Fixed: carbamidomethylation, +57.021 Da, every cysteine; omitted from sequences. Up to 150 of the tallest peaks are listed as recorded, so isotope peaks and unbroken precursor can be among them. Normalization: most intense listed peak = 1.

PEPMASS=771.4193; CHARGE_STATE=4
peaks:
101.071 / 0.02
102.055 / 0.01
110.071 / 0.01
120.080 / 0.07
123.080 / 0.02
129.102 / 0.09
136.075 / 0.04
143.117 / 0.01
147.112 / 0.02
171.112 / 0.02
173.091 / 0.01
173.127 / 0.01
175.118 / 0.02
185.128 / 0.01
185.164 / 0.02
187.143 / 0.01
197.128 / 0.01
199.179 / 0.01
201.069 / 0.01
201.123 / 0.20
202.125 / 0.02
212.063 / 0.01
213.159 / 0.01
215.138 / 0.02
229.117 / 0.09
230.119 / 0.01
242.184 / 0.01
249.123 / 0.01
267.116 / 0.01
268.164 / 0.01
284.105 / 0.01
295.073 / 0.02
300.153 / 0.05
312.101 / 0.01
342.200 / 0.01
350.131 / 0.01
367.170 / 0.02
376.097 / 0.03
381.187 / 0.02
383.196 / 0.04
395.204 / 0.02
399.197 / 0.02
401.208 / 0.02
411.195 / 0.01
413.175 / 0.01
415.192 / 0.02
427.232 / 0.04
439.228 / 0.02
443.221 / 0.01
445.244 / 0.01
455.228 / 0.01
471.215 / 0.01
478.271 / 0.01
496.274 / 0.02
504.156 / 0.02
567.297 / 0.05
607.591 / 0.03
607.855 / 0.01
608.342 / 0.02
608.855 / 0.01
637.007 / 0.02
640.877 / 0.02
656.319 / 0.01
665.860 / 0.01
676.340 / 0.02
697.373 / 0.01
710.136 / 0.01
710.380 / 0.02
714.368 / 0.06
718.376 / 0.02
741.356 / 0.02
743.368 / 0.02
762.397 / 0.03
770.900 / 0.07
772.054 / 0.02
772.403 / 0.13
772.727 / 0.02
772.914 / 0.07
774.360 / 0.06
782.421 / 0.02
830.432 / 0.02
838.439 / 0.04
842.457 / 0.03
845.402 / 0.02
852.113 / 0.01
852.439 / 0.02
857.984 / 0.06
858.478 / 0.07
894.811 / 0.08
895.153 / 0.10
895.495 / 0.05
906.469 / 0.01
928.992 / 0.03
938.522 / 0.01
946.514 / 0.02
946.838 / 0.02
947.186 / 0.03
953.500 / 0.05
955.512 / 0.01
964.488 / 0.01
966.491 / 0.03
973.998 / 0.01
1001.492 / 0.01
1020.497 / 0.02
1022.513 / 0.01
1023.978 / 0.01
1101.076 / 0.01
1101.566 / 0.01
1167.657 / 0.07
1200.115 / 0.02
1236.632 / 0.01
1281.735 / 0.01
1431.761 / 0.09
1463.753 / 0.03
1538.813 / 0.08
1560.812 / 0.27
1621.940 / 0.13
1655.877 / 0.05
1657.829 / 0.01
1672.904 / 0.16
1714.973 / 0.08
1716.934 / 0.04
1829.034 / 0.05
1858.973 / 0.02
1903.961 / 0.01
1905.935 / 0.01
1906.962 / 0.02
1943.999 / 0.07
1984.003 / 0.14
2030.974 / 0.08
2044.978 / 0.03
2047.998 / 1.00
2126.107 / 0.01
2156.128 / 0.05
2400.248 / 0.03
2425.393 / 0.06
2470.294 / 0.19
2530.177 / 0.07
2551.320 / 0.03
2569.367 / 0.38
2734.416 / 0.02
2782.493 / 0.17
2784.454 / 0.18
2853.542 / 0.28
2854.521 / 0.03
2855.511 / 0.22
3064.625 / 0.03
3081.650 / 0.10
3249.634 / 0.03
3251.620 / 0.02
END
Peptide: DIATIVADK[Crotonyl]CVNPETKRPYTVILIER (unlikely, 30%)
Annotation:
y1: 175.118
y14: 1714.973
y14^2: 857.984
y15: 1829.034
y19^2: 1200.115
y20: 2470.294
y21: 2569.367
y22^3: 894.811
b2: 229.117
b3: 300.153
b4: 401.208
y21-H2O: 2551.320
b4-H2O: 383.196
b5-H2O: 496.274
b11-H2O: 1236.632
b12-NH3^2: 676.340
a2: 201.123
E immonium: 102.055
Y immonium: 136.075
a2 13C: 202.125
b2 13C: 230.119
y14^2 13C: 858.478
y22^3 13C: 895.153
y22^3 13C2: 895.495

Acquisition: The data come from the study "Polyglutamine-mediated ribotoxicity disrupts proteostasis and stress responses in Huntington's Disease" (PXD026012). The study covers Homo sapiens and Mus musculus. Sample details: method: HCD, Orbitrap MS/MS peak list (MaxQuant). The protease used was trypsin. Fragment m/z values are singly charged equivalents where a charge could be assigned, and as recorded otherwise.